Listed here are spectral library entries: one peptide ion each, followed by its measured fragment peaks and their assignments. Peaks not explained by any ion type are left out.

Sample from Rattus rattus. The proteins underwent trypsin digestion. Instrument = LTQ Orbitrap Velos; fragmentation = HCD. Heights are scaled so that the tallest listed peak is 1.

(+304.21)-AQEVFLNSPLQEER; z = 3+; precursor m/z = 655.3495
101.071[0.14] "immonium Q"
102.055[0.15] "immonium E"
175.119[0.48] "y1+"
304.162[0.20] "y2+"
305.211[0.13] "cleaved tag"
376.247[0.55] "b1+"
476.316[0.10] "a2+"
504.305[0.48] "b2+"
561.266[0.23] "y4+"
605.356[0.20] "a3+"
633.347[1.00] "b3+"
674.344[0.18] "y5+"
732.414[0.41] "b4+"
771.400[0.28] "y6+"
840.426[0.11] "y7-H2O+"
858.433[0.10] "y7+"
879.486[0.14] "b5+"
954.464[0.19] "y8-H2O+"
955.437[0.10] "y8-NH3+"
972.476[0.11] "y8+"
Reliability: near certain, 99%

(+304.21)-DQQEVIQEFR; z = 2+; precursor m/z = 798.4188
101.071[0.31] "immonium Q"
112.087[0.18] "immonium R-NH3"
158.093[0.56] "y1-NH3+"
175.119[0.87] "y1+"
305.161[0.32] "y2-NH3+"
322.188[0.63] "y2+"
357.177[0.17] "QEV internal"
420.237[1.00] "b1+"
548.296[0.26] "b2+"
676.354[0.28] "b3+"
805.397[0.22] "b4+"
Reliability: near certain, 99%

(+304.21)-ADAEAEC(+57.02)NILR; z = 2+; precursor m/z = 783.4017
102.055[0.12] "immonium E"
133.043[0.19] "immonium C(cam)"
158.092[0.21] "y1-NH3+"
175.119[1.00] "y1+"
201.087[0.22] "AE internal"
271.177[0.17] "y2-NH3+"
275.081[0.36] "C(+57.02)N internal"
288.204[0.17] "y2+"
305.208[0.13] "cleaved tag"
376.246[0.46] "b1+"
387.151[0.12] "DAEA internal"
388.165[0.19] "C(+57.02)NI internal"
491.273[0.69] "b2+"
498.304[0.12] "y4-NH3+"
562.310[0.17] "b3+"
675.362[0.31] "y5+"
691.352[0.32] "b4+"
762.390[0.21] "b5+"
875.442[0.26] "y7+"
891.433[0.16] "b6+"
1075.521[0.35] "y9+"
Reliability: very likely, 90%

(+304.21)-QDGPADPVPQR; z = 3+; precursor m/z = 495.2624
169.133[0.17] "PV-CO internal"
175.119[0.19] "y1+"
197.129[0.05] "PV internal"
200.619[0.05] "y3++"
226.119[0.11] "PQ internal"
284.124[0.14] "PAD internal"
305.210[0.07] "cleaved tag"
341.145[0.05] "DGPA internal"
383.204[0.19] "y3-NH3+"
400.230[0.63] "y3+"
433.268[0.24] "b1+"
499.299[0.07] "y4+"
548.295[0.20] "b2+"
588.291[0.05] "b3-NH3+"
596.351[1.00] "y5+"
605.317[0.53] "b3+"
711.379[0.06] "y6+"
773.407[0.05] "b5+"
888.433[0.16] "b6+"
Reliability: near certain, 99%

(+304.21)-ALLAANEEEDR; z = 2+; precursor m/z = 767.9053
102.055[0.10] "immonium E"
112.087[0.09] "immonium R-NH3"
158.092[0.20] "y1-NH3+"
175.119[1.00] "y1+"
185.129[0.10] "LA internal"
244.093[0.10] "NE internal"
273.120[0.11] "y2-NH3+"
290.146[0.33] "y2+"
298.212[0.12] "LLA internal"
305.210[0.11] "cleaved tag"
348.253[0.12] "a1+"
376.248[0.98] "b1+"
419.189[0.14] "y3+"
461.336[0.13] "a2+"
489.331[0.32] "b2+"
548.232[0.15] "y4+"
602.416[0.17] "b3+"
673.453[0.11] "b4+"
862.356[0.09] "y7+"
933.390[0.13] "y8+"
1046.474[0.09] "y9+"
Reliability: near certain, 99%